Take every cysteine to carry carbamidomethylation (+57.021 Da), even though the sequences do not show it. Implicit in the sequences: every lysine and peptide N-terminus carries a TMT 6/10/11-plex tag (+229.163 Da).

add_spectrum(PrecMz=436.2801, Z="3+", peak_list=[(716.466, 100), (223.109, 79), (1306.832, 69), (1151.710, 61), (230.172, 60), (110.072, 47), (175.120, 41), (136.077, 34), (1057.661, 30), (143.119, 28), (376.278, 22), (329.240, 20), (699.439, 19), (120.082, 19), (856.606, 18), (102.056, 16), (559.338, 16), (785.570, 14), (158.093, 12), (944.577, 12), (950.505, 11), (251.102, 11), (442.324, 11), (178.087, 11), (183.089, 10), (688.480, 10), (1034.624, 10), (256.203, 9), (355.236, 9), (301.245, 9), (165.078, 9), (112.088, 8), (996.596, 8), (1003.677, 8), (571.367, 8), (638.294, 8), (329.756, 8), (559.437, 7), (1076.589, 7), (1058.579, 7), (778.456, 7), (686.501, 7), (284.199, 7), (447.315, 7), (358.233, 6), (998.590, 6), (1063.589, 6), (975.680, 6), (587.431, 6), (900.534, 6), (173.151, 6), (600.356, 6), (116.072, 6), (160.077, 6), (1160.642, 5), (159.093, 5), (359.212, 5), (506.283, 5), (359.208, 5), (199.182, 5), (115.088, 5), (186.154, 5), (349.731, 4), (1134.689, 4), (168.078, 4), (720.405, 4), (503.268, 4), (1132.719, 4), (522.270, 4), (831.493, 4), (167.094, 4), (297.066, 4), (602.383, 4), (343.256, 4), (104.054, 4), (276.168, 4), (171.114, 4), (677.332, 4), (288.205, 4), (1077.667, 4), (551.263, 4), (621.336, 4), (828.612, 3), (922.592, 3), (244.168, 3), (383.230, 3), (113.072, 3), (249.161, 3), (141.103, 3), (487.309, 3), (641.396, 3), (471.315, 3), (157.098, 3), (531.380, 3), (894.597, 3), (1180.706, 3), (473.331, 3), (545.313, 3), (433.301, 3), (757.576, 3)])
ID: KVVAFER (confidence 90%)
Modified residues: only the fixed ones
Molecular formula: C55[13C]8H105N13[15N]2O14
Protein: Large ribosomal subunit protein bL25 (rplY, Q0KEP9)
Location: 2-8
Protein's organism: Cupriavidus necator
Neutral mass: 1305.818 Da
Order taken from the database: none
Annotation: 102.056 -> imm(E); 112.088 -> imm(R-NH3); 120.082 -> imm(F); 158.093 -> y1-NH3; 175.120 -> y1; 230.172 -> tag ion; 522.270 -> y4; 559.437 -> a1; 587.431 -> b1; 621.336 -> y5; 686.501 -> b2; 720.405 -> y6; 757.576 -> a3; 785.570 -> b3; 828.612 -> a4; 856.606 -> b4; 975.680 -> a5; 1003.677 -> b5; 1132.719 -> b6; 1306.832 -> parent

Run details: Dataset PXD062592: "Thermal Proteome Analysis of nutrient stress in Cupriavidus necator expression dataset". The sample was prepared from Cupriavidus necator H16. The sample: strain: H16; material: cells. Digest: trypsin. Instrument used: Q Exactive. These are deconvoluted peaks, so an ion of higher charge, the precursor included, can appear at its 1+ m/z.